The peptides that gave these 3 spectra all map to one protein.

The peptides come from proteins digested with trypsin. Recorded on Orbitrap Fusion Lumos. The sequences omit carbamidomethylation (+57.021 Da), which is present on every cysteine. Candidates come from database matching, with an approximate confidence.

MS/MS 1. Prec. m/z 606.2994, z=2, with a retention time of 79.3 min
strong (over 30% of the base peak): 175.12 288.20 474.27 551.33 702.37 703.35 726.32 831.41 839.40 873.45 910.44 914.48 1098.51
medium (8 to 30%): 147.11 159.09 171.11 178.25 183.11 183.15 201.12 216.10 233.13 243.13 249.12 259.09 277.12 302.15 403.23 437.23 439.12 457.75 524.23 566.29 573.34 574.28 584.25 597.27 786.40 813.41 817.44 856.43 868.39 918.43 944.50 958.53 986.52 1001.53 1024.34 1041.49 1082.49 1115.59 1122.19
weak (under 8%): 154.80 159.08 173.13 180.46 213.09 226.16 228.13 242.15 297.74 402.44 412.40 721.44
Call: IGMAICYDLR
Estimated probability: 99%
Peak identities: {"1098.51": "y9", "726.32": "y5", "910.44": "y7", "839.40": "y6", "175.12": "y1", "288.20": "y2", "1041.49": "y8", "171.11": "b2", "302.15": "b3", "566.29": "y4", "403.23": "y3", "439.12": "internal CYD"}
Probable co-eluting peptide: RPYTANLGLEEVGIER (3+), giving y4 474.27, y5 573.34, y6 702.37, b6 703.35, y7 831.41, b8 873.45, y8 944.50, y9 1001.53, b10 1115.59

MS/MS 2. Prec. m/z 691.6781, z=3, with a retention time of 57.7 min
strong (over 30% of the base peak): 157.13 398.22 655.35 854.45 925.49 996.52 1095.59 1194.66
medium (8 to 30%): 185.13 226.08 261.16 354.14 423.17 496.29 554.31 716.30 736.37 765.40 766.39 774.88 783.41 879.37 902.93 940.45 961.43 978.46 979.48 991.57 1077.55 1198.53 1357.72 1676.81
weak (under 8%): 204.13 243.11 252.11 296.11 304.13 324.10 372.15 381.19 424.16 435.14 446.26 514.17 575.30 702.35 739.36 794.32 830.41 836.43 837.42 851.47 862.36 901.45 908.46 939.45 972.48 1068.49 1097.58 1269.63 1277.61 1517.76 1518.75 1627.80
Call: AIENQCYVVAAAQTGVHNK
Estimated probability: 99%
Peak identities: {"996.52": "y10", "1095.59": "y11", "925.49": "y9", "854.45": "y8", "1194.66": "y12", "398.22": "y3", "655.35": "y6", "185.13": "b2", "554.31": "y5", "1357.72": "y13", "766.39": "y7-NH3", "423.17": "internal CYV", "783.41": "y7", "261.16": "y2", "879.37": "b7", "354.14": "internal ENQ-H2O", "765.40": "y7-H2O", "716.30": "b6", "908.46": "y9-NH3", "243.11": "internal NQ", "296.11": "internal CY-CO", "324.10": "internal CY", "252.11": "internal HN", "381.19": "y3-NH3", "1627.80": "y15-H2O", "372.15": "internal ENQ", "836.43": "y8-H2O", "837.42": "y8-NH3", "1517.76": "y14"}

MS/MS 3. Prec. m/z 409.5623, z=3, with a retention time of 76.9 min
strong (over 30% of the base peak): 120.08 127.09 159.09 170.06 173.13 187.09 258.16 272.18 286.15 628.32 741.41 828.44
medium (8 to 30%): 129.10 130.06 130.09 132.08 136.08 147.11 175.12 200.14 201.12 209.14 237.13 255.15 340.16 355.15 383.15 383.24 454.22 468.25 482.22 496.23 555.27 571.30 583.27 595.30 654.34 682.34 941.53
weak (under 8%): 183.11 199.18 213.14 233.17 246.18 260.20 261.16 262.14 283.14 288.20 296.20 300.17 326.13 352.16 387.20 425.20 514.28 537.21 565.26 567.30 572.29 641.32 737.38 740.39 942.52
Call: VWLSLGGMHVK
Estimated probability: 99%
Peak identities: {"628.32": "y6", "828.44": "y8", "159.09": "imm W", "741.41": "y7", "286.15": "b2", "258.16": "a2", "383.15": "internal GGMH", "383.24": "y3", "147.11": "y1", "129.10": "y1-H2O", "571.30": "y5", "130.09": "y1-NH3", "941.53": "y9", "326.13": "internal GMH", "246.18": "y2", "514.28": "y4", "387.20": "internal WLS", "425.20": "internal GMHV"}

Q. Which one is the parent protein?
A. Nitrilase and fragile histidine triad fusion protein NitFhit (g.22834, A0A1B6F7C5, Cuerna arida).

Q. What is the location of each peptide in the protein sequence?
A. VWLSLGGMHVK (115-125), IGMAICYDLR (189-198), AIENQCYVVAAAQTGVHNK (237-255).

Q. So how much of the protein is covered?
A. The coverage comes to 40 of 477 residues, or 8%.